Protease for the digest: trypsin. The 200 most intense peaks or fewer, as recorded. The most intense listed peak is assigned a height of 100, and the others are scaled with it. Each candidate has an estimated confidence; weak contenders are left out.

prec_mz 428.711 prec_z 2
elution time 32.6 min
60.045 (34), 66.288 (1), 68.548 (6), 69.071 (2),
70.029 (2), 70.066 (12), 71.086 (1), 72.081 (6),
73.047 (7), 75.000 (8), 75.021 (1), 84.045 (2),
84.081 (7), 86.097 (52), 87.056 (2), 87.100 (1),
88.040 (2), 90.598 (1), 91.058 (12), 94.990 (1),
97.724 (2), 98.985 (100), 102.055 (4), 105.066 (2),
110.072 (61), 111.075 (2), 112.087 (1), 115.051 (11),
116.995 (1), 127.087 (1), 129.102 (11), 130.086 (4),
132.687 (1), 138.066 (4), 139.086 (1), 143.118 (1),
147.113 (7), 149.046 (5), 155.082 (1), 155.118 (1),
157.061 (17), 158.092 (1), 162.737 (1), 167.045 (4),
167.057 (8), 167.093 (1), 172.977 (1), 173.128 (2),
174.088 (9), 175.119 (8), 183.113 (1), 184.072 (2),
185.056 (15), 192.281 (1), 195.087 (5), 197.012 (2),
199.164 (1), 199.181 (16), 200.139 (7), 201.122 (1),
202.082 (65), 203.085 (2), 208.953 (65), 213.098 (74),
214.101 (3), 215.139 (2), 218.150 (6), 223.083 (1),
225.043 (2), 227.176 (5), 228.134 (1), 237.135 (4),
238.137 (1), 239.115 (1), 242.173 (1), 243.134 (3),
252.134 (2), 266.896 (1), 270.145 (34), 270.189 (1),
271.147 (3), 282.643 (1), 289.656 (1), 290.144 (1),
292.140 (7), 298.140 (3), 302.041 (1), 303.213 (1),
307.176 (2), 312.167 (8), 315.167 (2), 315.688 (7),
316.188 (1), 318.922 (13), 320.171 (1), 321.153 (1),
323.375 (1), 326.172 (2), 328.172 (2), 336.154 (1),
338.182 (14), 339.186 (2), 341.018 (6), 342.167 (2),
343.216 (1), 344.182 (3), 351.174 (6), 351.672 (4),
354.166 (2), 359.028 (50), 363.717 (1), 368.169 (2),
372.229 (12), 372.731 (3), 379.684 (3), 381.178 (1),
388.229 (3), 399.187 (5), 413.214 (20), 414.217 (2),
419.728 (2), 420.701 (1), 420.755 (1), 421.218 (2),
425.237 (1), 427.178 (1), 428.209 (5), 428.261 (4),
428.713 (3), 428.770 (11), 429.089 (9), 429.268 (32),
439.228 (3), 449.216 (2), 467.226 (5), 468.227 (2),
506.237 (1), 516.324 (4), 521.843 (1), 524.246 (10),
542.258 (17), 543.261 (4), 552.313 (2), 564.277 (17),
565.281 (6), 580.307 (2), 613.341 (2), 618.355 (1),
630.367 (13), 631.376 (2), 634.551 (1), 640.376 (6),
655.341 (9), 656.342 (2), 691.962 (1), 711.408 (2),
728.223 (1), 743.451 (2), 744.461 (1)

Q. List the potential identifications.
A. SNIETVHG
P(correct): 0.98

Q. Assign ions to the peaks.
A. 60.045 -> a1+ | 72.081 -> immonium V | 84.045 -> immonium E-H2O | 86.097 -> immonium L/I | 87.056 -> immonium N | 87.100 -> immonium L/I iso1 | 102.055 -> immonium E | 110.072 -> immonium H | 111.075 -> immonium H iso1 | 174.088 -> a2+ | 184.072 -> b2-H2O+ | 185.056 -> b2-NH3+ | 195.087 -> y2-H2O+ | 202.082 -> b2+ | 203.085 -> b2+ iso1 | 213.098 -> y2+ | 214.101 -> y2+ iso1 | 298.140 -> b3-NH3+ | 312.167 -> y3+ | 315.167 -> b3+ | 320.171 -> int(TVH-H2O) | 326.172 -> int(IET-H2O) | 328.172 -> y6++ | 338.182 -> int(TVH) | 339.186 -> int(TVH) iso1 | 344.182 -> int(IET) | 413.214 -> y4+ | 414.217 -> y4+ iso1 | 428.713 -> parent++ | 467.226 -> int(ETVH) | 468.227 -> int(ETVH) iso1 | 524.246 -> y5-H2O+ | 542.258 -> y5+ | 543.261 -> y5+ iso1 | 655.341 -> y6+ | 656.342 -> y6+ iso1

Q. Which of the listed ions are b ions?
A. b2 and b3.